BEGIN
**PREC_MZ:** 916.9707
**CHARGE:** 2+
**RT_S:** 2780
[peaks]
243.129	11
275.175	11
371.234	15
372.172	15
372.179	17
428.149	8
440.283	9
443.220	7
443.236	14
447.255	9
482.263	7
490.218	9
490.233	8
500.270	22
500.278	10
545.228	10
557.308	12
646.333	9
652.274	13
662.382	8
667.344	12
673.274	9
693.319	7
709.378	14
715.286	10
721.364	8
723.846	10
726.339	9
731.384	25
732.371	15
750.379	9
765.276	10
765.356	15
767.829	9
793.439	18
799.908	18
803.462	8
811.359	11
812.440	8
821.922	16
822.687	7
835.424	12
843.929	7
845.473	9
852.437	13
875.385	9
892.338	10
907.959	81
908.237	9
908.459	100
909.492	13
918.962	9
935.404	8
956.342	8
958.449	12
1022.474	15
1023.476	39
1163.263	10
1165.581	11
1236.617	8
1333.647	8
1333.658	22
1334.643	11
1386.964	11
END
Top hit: ELEKPTISEIMDATGAK (confidence 99%)
Modifications: none | Calculated monoisotopic mass: 1831.9237 Da | Mass error: +1.7 ppm | Cleavages seen: 9 of 16 | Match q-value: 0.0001 | Source protein: DRTGG domain-containing protein (NEF87_001704, A0ABY6HSH7) | Location: 210-226 | Residues whose order the peaks leave open: L2-E3, T6-I7, S8-I10, M11-D12, A13-T14, G15-A16
Fragment ions: 275.18 (y3), 447.26 (y5), 693.32 (y7), 1022.47 (y10), 1236.62 (y12), 1333.66 (y13), 667.34 (y13^2), 731.38 (y14^2), 852.44 (y16^2), 372.18 (b3), 500.27 (b4), 843.93 (b16^2), 482.26 (b4-18), 793.44 (b7-18), 907.96 (parent-18^2), 908.46 (parent-17^2), 440.28 (KPTI internal)

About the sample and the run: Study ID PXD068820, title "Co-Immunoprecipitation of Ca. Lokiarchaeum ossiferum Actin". Sample species: Candidatus Lokiarchaeum ossiferum. Sample details: material: formaldehyde-crosslinked cell lysate; treatment: anti-Lokiactin antibody pull-down; extract: immunoprecipitation, on-bead digest. The peptides result from digestion with trypsin. Spectra were acquired on timsTOF HT.